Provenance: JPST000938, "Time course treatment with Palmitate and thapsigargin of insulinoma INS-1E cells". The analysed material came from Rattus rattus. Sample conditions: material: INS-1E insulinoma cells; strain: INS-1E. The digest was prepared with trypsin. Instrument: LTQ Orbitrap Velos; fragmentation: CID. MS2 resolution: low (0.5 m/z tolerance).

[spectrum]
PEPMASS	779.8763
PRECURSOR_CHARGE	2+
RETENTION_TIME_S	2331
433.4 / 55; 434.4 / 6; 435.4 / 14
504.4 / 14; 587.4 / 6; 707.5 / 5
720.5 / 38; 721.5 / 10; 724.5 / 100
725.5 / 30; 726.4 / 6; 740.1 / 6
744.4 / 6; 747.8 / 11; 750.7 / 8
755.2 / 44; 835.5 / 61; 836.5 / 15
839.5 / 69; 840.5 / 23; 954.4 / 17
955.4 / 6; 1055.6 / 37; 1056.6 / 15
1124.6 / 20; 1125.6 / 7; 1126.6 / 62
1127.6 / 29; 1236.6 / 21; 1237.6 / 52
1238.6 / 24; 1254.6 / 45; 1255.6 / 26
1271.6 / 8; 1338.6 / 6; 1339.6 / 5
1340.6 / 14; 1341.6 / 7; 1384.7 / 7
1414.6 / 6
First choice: (itraq8)-QATDDC(cam)EFLR (confident, 99%)
PTMs: an iTRAQ 8-plex tag on the N-terminus and carbamidomethylation on C6
Molecular formula: C58[13C]7H103N18[15N]O23S
Calculated monoisotopic mass: 1557.7400 Da
Matched intensity: 77%
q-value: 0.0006
Order taken from the database: C6-E7
Peak assignments: 435.4 y3 +FLR | 724.5 y5 +C(cam)E | 839.5 y6 +D | 954.4 y7 +D | 1055.6 y8 +T | 1126.6 y9 +A | 433.4 b1 +(itraq8)-Q | 504.4 b2 +A | 720.5 b4 +TD | 835.5 b5 +D | 1124.6 b7 +C(cam)E | 1271.6 b8 +F | 1384.7 b9 +L | 707.5 y5-NH3 | 587.4 b3-H2O | 1254.6 b8-NH3 | 434.4 b1 13C | 721.5 b4 13C | 725.5 y5 13C | 836.5 b5 13C | 840.5 y6 13C | 955.4 y7 13C | 1056.6 y8 13C | 1125.6 b7 13C | 1127.6 y9 13C | 1255.6 b8-NH3 13C